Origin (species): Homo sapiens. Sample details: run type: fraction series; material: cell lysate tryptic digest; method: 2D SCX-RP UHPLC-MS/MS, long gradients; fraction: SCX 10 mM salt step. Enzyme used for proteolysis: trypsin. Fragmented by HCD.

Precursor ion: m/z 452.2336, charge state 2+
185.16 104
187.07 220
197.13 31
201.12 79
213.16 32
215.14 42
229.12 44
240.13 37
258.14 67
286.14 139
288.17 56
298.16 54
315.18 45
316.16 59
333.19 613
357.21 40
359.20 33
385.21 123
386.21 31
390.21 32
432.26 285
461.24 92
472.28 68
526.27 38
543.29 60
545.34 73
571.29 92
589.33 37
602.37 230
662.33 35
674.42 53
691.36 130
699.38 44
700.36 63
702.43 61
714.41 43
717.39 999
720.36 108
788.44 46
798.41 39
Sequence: DAN(+0.98)GIVWK
Chance of being right: 0.99
Chemical formula: C41H62N10O13
Precursor mass error: +3.2 ppm
Share of listed intensity explained: 65%
Backbone bonds with an ion: 5 of 7
Identified fragments: IV-CO internal 185.16; b2 187.07; IV internal 213.16; y2-H2O 315.18; y2-NH3 316.16; y2 333.19; y6^2+ 359.20; N(+0.98)GIV internal 385.21; y7-NH3^2+ 386.21; y3 432.26; y4 545.34; y5 602.37; y6-NH3 700.36; y6 717.39